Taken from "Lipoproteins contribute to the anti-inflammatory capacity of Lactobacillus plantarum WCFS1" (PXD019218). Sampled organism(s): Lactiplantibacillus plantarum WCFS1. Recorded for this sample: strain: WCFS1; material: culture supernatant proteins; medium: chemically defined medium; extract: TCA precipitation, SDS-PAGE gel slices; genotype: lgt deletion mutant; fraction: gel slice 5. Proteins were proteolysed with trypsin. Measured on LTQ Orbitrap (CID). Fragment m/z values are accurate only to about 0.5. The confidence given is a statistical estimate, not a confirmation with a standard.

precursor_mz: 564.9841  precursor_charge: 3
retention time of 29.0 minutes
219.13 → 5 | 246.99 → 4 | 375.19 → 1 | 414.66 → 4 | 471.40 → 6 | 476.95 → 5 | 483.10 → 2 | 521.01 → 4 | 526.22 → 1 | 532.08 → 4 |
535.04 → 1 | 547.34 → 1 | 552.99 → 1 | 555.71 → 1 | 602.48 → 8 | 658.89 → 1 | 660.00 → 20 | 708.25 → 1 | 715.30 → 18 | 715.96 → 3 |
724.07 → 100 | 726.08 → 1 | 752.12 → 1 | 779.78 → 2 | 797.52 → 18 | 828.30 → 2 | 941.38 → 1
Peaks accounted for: y8 (828.30) | y8++ (414.66) | y9 (941.38) | y9++ (471.40) | y10++ (521.01) | y12++ (660.00) | y13++ (724.07) | y13+++ (483.10) | y14++ (797.52) | y14+++ (532.08) | b2 (246.99) | a2 (219.13) | y11++ or b10++ (602.48) | y13-NH3++ or y13-H2O++ (715.30)
First choice: VFQDYVLPNKALASK, probability 0.99
Molecular formula: C79H125N19O22; Calculated mass: 1691.9247 Da; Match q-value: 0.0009; Taxon: Lactiplantibacillus plantarum; Neutral mass: 1691.930 Da; Order not shown by the fragments: D4-Y5, P8-K15